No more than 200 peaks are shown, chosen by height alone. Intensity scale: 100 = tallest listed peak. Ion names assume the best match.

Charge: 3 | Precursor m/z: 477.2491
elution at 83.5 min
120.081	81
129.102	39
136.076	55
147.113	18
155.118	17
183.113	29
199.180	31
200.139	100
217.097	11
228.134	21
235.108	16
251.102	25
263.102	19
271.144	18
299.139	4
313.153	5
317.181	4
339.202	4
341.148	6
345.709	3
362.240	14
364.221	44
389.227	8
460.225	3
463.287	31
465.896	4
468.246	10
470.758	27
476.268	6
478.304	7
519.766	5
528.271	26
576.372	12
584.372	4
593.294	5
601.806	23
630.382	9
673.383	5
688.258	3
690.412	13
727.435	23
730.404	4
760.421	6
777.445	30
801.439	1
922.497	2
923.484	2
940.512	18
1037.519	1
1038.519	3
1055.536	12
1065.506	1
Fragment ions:
m/z 147.113: y1 +K
m/z 362.240: y3 +SK
m/z 463.287: y4 +T
m/z 576.372: y5 +L
m/z 690.412: y6 +N
m/z 345.709: y6++
m/z 777.445: y7 +S
m/z 389.227: y7++
m/z 940.512: y8 +Y
m/z 470.758: y8++
m/z 1055.536: y9 +D
m/z 528.271: y9++
m/z 601.806: y10++ +F
m/z 228.134: b2 +NL
m/z 129.102: y1-H2O
m/z 673.383: y6-NH3
m/z 760.421: y7-NH3
m/z 922.497: y8-H2O
m/z 923.484: y8-NH3
m/z 1037.519: y9-H2O
m/z 1038.519: y9-NH3
m/z 593.294: y10-NH3++
m/z 200.139: a2
m/z 235.108: internal FD-CO
m/z 251.102: internal YS
m/z 263.102: internal FD
m/z 317.181: internal TSK
m/z 120.081: imm(F)
m/z 136.076: imm(Y)
ID: NLFDYSNLTSKK, 0.99
Formula: C64H100N16O21 | Precursor mass error: +0.4 ppm | Matched intensity: 71% | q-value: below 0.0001 | Observed mass: 1428.725 Da | Order not shown by the fragments: N1-L2, S10-K11

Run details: Source organism: Caenorhabditis elegans. Experimental condition: material: whole worms; extract: tryptic digest of worm lysate. Proteins were digested with trypsin. Tandem mass spectra were obtained on Q Exactive.